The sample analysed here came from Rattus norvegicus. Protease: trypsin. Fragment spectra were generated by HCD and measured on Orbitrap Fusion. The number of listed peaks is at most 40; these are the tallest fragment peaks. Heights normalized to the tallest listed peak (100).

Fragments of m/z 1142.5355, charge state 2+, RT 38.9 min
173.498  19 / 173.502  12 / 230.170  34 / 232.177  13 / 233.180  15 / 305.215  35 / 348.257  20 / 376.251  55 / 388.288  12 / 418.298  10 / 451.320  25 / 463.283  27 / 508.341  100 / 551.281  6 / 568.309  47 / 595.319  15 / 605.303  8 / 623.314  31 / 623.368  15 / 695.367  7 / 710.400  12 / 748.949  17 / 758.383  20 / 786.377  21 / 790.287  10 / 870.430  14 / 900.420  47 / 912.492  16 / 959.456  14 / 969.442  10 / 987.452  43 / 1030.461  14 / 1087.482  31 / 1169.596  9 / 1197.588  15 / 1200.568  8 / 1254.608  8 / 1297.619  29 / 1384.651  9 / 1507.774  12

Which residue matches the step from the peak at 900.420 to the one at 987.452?
Subtraction gives 87.032, which matches the residue mass of serine (S) (87.032).

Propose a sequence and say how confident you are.
[TMTpro]-ASC[Carbamidomethyl]YNSPLGC[Carbamidomethyl]C[Carbamidomethyl]SDGK[TMTpro] - 99%

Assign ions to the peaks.
508.34 -> y2; 376.25 -> b1; 900.42 -> b5; 987.45 -> b6; 305.22 -> cleaved tag; 1087.48 -> y7; 623.31 -> b3; 1297.62 -> y9; 463.28 -> b2; 451.32 -> y1; 786.38 -> b4; 348.26 -> a1; 758.38 -> a4; 595.32 -> a3; 1197.59 -> b8; 623.37 -> y3; 1030.46 -> y6; 959.46 -> a6; 870.43 -> y5; 710.40 -> y4; 969.44 -> b6-H2O; 1169.60 -> a8; 1384.65 -> y10; 1200.57 -> y8; 605.30 -> b3-H2O; 1254.61 -> b9

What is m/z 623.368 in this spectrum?
The identity of the m/z 623.368 peak is y3: the last 3 residues (DGK), charge 1+.

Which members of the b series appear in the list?
b1, b2, b3, b4, b5, b6, b8 and b9.

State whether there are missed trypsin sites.
No, none.

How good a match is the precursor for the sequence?
Error -0.6 ppm vs. calculated m/z 1142.5362.